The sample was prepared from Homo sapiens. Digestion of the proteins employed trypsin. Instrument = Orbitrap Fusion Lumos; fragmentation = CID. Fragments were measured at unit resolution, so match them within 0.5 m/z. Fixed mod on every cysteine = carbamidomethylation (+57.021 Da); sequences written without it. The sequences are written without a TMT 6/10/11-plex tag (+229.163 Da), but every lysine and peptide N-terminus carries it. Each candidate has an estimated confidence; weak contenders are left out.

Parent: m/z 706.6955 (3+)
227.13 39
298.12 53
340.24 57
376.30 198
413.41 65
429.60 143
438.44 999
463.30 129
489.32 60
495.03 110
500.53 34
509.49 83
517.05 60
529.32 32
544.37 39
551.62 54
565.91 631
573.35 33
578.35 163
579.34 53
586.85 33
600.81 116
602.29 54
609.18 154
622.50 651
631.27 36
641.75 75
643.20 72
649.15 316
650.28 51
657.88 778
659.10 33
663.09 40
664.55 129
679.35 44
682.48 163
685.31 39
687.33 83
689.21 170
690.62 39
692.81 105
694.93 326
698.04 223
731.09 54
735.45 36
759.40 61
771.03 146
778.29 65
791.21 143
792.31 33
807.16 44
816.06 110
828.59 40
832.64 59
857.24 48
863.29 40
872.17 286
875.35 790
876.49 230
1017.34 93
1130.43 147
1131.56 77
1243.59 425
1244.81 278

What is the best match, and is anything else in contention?
PAS[Phospho]PEPELLPEADSK
ID confidence: near certain

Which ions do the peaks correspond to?
376.30 y1 | 463.30 y2 | 578.35 y3 | 649.15 y4 | 778.29 y5 | 875.35 y6 | 438.44 y6²⁺ | 495.03 y7²⁺ | 664.55 y10²⁺ | 791.21 b5 | 1017.34 b7 | 509.49 b7²⁺ | 1130.43 b8 | 565.91 b8²⁺ | 1243.59 b9 | 622.50 b9²⁺ | 735.45 b11²⁺ | 771.03 b12²⁺ | 828.59 b13²⁺ | 872.17 b14²⁺ | 631.27 y4-H2O | 573.35 b9-H3PO4²⁺ | 579.34 y3 13C | 650.28 y4 13C | 792.31 b5 13C | 876.49 y6 13C | 1131.56 b8 13C

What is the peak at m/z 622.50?
Ion b9²⁺ is the peak at m/z 622.50: the first 9 residues (PASPEPELL), charge 2+.

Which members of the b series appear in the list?
b5, b7, b8, b9, b11, b12, b13 and b14.